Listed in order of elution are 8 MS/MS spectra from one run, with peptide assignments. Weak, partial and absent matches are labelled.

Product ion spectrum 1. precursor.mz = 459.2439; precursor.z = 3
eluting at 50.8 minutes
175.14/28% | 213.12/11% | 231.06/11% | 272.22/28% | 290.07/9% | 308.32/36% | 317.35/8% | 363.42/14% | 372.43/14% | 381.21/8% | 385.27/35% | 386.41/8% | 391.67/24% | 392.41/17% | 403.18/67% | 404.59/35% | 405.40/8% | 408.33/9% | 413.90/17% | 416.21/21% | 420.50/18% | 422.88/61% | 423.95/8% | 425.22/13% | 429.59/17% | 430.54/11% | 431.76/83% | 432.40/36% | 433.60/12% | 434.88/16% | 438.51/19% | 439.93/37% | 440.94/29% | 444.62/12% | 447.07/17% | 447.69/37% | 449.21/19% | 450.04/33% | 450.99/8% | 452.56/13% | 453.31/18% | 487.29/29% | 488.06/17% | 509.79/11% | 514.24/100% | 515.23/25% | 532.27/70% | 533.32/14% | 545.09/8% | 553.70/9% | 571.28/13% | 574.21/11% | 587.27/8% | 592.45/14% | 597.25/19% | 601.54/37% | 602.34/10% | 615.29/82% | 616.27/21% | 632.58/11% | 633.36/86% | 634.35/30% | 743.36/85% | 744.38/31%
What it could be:
  LRDETKTEIDR | 0.99
Chemical formula: C56H98N18O22
Theoretical neutral mass: 1374.7103 Da
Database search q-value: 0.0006
Peak annotations: 175.14 -> y1, 290.07 -> y2, 308.32 -> b5 2+, 317.35 -> y5 2+, 372.43 -> b6 2+ or y6-H2O 2+, 381.21 -> y6 2+, 385.27 -> b3, 386.41 -> b3 isotope, 403.18 -> y3, 422.88 -> b7 2+, 431.76 -> y7 2+, 487.29 -> b8 2+ or y8-H2O 2+, 514.24 -> b4, 532.27 -> y4, 533.32 -> y4 isotope, 553.70 -> y9 2+, 597.25 -> b5-H2O, 601.54 -> b10 2+, 615.29 -> b5, 616.27 -> b5 isotope, 633.36 -> y5, 634.35 -> y5 isotope, 743.36 -> b6, 744.38 -> b6 isotope

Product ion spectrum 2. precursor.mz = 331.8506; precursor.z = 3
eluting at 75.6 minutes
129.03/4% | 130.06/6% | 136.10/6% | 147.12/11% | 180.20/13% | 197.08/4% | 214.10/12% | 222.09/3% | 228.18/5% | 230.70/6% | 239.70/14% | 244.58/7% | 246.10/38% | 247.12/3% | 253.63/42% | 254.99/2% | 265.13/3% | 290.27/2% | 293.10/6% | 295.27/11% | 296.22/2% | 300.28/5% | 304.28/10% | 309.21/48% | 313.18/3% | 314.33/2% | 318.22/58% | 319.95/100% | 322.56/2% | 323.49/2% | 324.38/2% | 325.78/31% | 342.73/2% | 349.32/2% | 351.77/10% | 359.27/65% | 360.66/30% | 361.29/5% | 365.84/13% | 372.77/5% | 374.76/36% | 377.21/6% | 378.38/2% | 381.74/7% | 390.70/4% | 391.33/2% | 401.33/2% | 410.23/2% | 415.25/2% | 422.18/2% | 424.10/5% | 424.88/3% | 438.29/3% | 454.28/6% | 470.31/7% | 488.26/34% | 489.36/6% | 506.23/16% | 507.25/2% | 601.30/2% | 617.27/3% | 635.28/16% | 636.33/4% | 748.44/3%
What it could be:
  GRYEEIVK | 0.99
Chemical formula: C44H72N12O14
Theoretical neutral mass: 992.5291 Da
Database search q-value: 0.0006
Peak annotations: 130.06 -> y1-NH3, 136.10 -> Imm-Y, 147.12 -> y1, 180.20 -> y3 2+ or b3-H2O 2+, 197.08 -> b2-NH3, 214.10 -> b2, 228.18 -> y2-H2O, 246.10 -> y2, 253.63 -> b4 2+, 309.21 -> y5 2+, 318.22 -> b5 2+, 325.78 -> prec-H2O 3+, 359.27 -> y3, 365.84 -> b6-H2O 2+, 374.76 -> b6 2+, 377.21 -> b3, 378.38 -> b3 isotope, 390.70 -> y6 2+, 470.31 -> y4-H2O, 488.26 -> y4, 489.36 -> y4 isotope, 506.23 -> b4, 507.25 -> b4 isotope, 635.28 -> b5, 636.33 -> b5 isotope, 748.44 -> b6

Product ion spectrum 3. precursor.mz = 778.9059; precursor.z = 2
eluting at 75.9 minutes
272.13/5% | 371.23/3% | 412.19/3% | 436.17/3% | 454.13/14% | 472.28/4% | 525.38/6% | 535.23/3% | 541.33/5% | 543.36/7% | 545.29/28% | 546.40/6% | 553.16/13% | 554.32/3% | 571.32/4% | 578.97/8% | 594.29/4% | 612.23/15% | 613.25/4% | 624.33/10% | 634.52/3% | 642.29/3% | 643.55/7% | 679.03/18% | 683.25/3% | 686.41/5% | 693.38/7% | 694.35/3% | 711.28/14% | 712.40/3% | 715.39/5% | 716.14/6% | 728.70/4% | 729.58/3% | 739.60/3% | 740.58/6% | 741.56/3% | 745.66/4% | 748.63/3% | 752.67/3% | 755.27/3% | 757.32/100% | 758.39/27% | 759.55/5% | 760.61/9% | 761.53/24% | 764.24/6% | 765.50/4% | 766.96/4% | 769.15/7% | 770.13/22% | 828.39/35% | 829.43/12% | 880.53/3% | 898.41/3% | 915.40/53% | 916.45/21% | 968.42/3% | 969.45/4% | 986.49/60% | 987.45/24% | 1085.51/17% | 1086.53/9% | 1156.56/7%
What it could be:
  TVAEAVASAPDNGKAR | 0.99
Chemical formula: C64H109N21O24
Theoretical neutral mass: 1555.7954 Da
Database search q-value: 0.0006
Peak annotations: 272.13 -> b3, 454.13 -> b5-H2O, 472.28 -> b5, 545.29 -> y5, 546.40 -> y5 isotope, 553.16 -> b6-H2O, 554.32 -> b6-H2O isotope, 571.32 -> b6, 578.97 -> y12 2+, 624.33 -> b7-H2O, 679.03 -> y14 2+, 711.28 -> b8-H2O, 712.40 -> b8-H2O isotope, 757.32 -> y7, 758.39 -> y7 isotope, 770.13 -> prec-H2O 2+, 828.39 -> y8, 829.43 -> y8 isotope, 898.41 -> y9-NH3, 915.40 -> y9, 916.45 -> y9 isotope, 968.42 -> y10-H2O, 969.45 -> y10-NH3, 986.49 -> y10, 987.45 -> y10 isotope, 1085.51 -> y11, 1086.53 -> y11 isotope, 1156.56 -> y12

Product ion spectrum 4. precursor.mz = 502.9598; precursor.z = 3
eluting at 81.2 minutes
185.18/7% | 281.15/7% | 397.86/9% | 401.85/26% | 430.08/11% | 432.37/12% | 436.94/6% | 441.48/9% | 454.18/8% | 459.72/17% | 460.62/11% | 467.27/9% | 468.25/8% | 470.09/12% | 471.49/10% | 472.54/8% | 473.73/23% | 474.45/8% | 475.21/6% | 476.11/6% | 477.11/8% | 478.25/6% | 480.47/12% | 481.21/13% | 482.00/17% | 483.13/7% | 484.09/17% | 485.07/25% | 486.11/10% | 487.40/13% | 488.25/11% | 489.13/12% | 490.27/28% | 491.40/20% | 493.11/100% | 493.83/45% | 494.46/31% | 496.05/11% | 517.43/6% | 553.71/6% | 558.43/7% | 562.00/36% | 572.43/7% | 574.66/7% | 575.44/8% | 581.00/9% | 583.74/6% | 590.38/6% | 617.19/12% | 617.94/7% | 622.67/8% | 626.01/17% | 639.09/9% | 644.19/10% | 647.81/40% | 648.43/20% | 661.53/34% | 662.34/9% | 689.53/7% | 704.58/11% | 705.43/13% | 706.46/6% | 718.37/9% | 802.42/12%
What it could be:
  VLKQVHPDIGVSSK | 0.99
Chemical formula: C67H115N19O20
Theoretical neutral mass: 1505.8566 Da
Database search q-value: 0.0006
Peak annotations: 185.18 -> a2, 401.85 -> y8 2+ or b7 2+, 459.72 -> b8 2+, 470.09 -> y13 3+ or y9 2+, 477.11 -> y5, 572.43 -> y6-H2O, 583.74 -> y11 2+, 590.38 -> y6, 647.81 -> y12 2+, 704.58 -> y13 2+, 705.43 -> b6 or y7, 802.42 -> y8 or b7

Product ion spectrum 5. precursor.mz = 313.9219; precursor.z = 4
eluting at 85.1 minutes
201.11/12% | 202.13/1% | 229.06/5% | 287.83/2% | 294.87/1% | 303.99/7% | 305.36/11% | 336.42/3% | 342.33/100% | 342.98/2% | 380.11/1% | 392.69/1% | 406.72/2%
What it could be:
  DIDGHLLKGER | 0.90
Chemical formula: C53H89N17O18
Theoretical neutral mass: 1251.6571 Da
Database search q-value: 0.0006
Peak annotations: 201.11 -> a2 or b4 2+, 229.06 -> b2, 342.33 -> y9 3+

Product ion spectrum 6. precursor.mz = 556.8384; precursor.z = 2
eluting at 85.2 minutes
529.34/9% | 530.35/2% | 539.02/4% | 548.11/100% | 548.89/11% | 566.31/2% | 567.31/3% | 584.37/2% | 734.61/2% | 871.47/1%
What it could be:
  QLKVDPVVSK | 0.60
Peak annotations: 529.34 -> y5, 530.35 -> y5 isotope, 548.11 -> prec-H2O 2+, 566.31 -> b5-H2O, 567.31 -> b5-NH3, 584.37 -> b5

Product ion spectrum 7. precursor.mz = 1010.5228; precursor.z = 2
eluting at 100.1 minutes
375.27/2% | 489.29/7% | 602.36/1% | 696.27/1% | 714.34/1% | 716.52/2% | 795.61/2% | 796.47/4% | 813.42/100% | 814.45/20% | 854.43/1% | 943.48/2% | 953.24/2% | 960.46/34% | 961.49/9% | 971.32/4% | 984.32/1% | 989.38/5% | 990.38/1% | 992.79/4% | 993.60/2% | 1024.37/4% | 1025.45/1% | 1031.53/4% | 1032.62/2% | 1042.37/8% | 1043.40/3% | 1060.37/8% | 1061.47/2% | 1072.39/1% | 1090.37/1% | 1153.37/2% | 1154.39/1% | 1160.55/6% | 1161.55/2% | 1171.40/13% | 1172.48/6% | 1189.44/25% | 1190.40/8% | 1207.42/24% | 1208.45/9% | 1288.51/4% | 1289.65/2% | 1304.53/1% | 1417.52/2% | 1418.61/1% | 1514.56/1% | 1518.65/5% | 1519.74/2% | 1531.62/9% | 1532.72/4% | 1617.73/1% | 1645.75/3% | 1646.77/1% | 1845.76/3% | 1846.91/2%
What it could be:
  TSTIVTEQEAFPNINSLR | 0.99
Chemical formula: C87H142N24O31
Theoretical neutral mass: 2019.0273 Da
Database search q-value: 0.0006
Protein match: Peroxidase (KIW84_014625, A0A9D5GZU7)
Peak annotations: 489.29 -> y4, 796.47 -> y7-NH3, 813.42 -> y7, 814.45 -> y7 isotope, 960.46 -> y8, 961.49 -> y8 isotope, 971.32 -> b9-H2O, 989.38 -> b9, 990.38 -> b9 isotope, 1031.53 -> y9, 1032.62 -> y9 isotope, 1042.37 -> b10-H2O, 1060.37 -> b10, 1061.47 -> b10 isotope, 1160.55 -> y10, 1161.55 -> y10 isotope, 1189.44 -> b11-H2O, 1190.40 -> b11-H2O isotope, 1207.42 -> b11, 1208.45 -> b11 isotope, 1288.51 -> y11, 1289.65 -> y11 isotope, 1304.53 -> b12, 1518.65 -> y13, 1519.74 -> y13 isotope, 1531.62 -> b14, 1532.72 -> b14 isotope, 1645.75 -> b15, 1646.77 -> b15 isotope, 1845.76 -> b17, 1846.91 -> b17 isotope

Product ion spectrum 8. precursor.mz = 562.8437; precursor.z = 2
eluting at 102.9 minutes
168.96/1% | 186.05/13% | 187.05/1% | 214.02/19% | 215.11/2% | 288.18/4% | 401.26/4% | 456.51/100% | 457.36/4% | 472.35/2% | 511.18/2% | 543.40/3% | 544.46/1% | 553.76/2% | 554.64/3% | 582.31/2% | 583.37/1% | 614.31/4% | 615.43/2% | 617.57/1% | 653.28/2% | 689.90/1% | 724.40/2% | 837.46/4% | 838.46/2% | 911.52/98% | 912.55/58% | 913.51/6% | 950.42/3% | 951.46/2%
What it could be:
  NVPSLAAALIR | 0.99
Chemical formula: C50H89N15O14
Theoretical neutral mass: 1123.6713 Da
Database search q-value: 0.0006
Protein match: Peroxidase (KIW84_057374, A0A9D4X3I2)
Peak annotations: 186.05 -> a2, 214.02 -> b2, 288.18 -> y2, 401.26 -> y3, 456.51 -> y9 2+, 472.35 -> y4, 511.18 -> b5, 543.40 -> y5, 544.46 -> y5 isotope, 582.31 -> b6, 614.31 -> y6, 615.43 -> y6 isotope, 724.40 -> b8, 837.46 -> b9, 838.46 -> b9 isotope, 911.52 -> y9, 912.55 -> y9 isotope, 950.42 -> b10, 951.46 -> b10 isotope

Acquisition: Species sampled: Lathyrus oleraceus. Recorded for this sample: strain: k-3358 (low responsive); material: root; treatment: Rhizobium leguminosarum bv. viciae RCAM 1026 + arbuscular mycorrhizal fungi; time: 4 weeks growth; medium: non-sterile soil. Digestion enzyme: trypsin. The instrument in this experiment was LTQ Orbitrap; ions were fragmented by CID. Expect fragment mass errors of up to 0.5 m/z.